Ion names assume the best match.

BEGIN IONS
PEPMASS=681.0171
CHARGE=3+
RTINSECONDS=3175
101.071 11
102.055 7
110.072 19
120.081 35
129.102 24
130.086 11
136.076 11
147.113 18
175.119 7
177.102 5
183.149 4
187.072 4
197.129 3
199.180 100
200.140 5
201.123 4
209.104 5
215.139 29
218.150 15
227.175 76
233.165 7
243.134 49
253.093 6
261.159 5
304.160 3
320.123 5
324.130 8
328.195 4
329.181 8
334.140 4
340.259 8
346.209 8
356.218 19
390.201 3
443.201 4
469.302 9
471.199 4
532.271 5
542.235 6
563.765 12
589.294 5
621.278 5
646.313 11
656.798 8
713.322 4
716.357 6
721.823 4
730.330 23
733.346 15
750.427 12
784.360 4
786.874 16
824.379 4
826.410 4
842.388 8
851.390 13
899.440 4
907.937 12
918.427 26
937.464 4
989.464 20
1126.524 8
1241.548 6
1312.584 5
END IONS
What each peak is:
147.113 y1
218.150 y2
346.209 y3
532.271 y5
589.294 y6
646.313 y7
733.346 y8
918.427 y10
989.464 y11
1126.524 y12
563.765 y12(2+)
1241.548 y13
621.278 y13(2+)
1312.584 y14
656.798 y14(2+)
730.330 y15(2+)
786.874 y16(2+)
851.390 y17(2+)
907.937 y18(2+)
227.175 b2
340.259 b3
469.302 b4
129.102 y1-18
130.086 y1-17
200.140 y2-18
201.123 y2-17
328.195 y3-18
329.181 y3-17
721.823 y15-17(2+)
842.388 y17-18(2+)
199.180 a2
187.072 internal AD
209.104 internal HA
215.139 internal IE-28
233.165 internal IF-28
243.134 internal IE
253.093 internal DH
261.159 internal IF
324.130 internal ADH
334.140 internal FAD
356.218 internal LIE
390.201 internal EIF
471.199 internal FADH
101.071 Q immonium
102.055 E immonium
110.072 H immonium
120.081 F immonium
Proposed peptide: LLIEIFADHAGQSGGGEQAK
Match confidence: confident, 99%
Modifications: none
Elemental formula: C89H141N25O30
Calculated mass: 2040.0276 Da
Explained intensity: 89%
Backbone bonds with an ion: 16 of 19
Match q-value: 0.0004
Observed mass: 2040.029 Da

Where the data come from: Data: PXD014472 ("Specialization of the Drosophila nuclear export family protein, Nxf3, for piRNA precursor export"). This one is from Drosophila melanogaster. The sample: strain: w1118; material: ovary; genotype: wild type (control); time: 3-5 days old; treatment: Nxf3 immunoprecipitation; extract: anti-Nxf3 immunoprecipitate, on-bead trypsin digest. Proteolytic enzyme: trypsin. How were the spectra acquired? On Q Exactive HF, using HCD.